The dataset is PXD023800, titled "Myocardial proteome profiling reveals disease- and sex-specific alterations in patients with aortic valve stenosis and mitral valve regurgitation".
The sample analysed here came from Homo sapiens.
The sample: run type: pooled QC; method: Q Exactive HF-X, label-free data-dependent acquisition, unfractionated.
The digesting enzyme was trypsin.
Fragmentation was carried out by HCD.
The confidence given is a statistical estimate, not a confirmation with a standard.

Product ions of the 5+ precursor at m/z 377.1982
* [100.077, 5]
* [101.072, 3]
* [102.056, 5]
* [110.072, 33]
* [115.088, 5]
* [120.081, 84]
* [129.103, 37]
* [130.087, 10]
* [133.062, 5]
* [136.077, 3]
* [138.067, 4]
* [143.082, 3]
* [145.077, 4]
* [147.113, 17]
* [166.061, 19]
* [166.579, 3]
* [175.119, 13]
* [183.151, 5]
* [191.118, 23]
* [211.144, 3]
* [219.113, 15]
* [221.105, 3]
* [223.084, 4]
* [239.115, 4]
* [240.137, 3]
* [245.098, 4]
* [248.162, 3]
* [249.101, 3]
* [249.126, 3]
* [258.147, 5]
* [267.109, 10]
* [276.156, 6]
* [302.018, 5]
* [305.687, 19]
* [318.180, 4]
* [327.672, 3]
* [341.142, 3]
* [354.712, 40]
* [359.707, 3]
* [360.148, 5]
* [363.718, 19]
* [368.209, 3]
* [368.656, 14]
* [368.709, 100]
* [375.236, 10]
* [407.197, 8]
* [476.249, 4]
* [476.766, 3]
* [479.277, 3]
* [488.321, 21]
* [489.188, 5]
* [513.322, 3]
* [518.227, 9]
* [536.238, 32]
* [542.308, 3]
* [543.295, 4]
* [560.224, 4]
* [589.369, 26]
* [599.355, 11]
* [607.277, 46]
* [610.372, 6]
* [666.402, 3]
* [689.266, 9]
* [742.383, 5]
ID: [+27.9949]-GHHEAEIKPLAQSHATK
Assignment confidence: 20%
Also possible: [+27.9949]-GHHEAELKPLAQSHATK, probability 20%
Measured neutral mass: 1880.955 Da
Marked peaks, taking the likeliest candidate: 101.072 = imm Q | 102.056 = imm E | 110.072 = imm H | 129.103 = y1-H2O | 130.087 = y1-NH3 | 147.113 = y1 | 223.084 = b2 | 245.098 = b4 2+ | 248.162 = y2 | 318.180 = y9 3+ | 360.148 = b3 | 476.249 = b13 3+ | 476.766 = y9 2+ | 489.188 = b4 | 543.295 = y5 | 560.224 = b5 | 689.266 = b6 | 742.383 = y7